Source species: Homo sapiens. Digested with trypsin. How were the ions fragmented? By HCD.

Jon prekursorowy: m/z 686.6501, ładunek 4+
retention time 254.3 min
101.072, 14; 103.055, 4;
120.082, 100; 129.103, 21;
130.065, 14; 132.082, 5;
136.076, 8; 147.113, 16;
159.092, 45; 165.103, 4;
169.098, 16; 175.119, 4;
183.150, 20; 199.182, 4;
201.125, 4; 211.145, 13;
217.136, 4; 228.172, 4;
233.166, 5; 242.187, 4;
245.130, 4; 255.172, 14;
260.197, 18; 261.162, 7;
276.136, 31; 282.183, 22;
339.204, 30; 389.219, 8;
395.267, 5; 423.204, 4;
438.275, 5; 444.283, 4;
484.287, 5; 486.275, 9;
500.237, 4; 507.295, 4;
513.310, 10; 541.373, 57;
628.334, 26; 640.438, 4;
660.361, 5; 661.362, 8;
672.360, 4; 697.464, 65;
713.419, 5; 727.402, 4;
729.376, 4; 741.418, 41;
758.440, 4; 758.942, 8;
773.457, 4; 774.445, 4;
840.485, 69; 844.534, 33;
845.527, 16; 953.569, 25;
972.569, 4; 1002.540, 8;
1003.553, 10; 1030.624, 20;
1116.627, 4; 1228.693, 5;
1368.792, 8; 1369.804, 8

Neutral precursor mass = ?
The m/z less the proton mass (1.00728), all multiplied by 4, is 2742.571 Da.

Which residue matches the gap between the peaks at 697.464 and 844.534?
The match is phenylalanine (F): gap 147.070, residue mass 147.068.

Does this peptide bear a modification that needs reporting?
None.

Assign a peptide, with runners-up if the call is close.
KLEAADLVIFQFPLQWFGVPAILK
Chance of being right: 99%

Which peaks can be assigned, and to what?
101.07: Q immonium
120.08: F immonium
129.10: y1-H2O
147.11: y1
159.09: W immonium
169.10: PA internal
183.15: PL-CO internal
211.15: PL internal
217.14: FP-CO internal
233.17: IF-CO internal
242.19: b2
245.13: FP internal
260.20: y2
261.16: IF internal
276.14: FQ internal
282.18: PAI internal
339.20: PLQ internal
389.22: IFQ internal
395.27: PAIL internal
423.20: FQF internal
486.28: QFPL internal
507.30: y9-NH3++
513.31: b5
541.37: y5
628.33: b6
640.44: y6
697.46: y7
713.42: a7
729.38: PLQWFG internal
741.42: b7
758.44: y13++
840.49: b8
844.53: y8
953.57: b9
1030.62: y9
1228.69: b11
1368.79: y12
1369.80: y12 M+1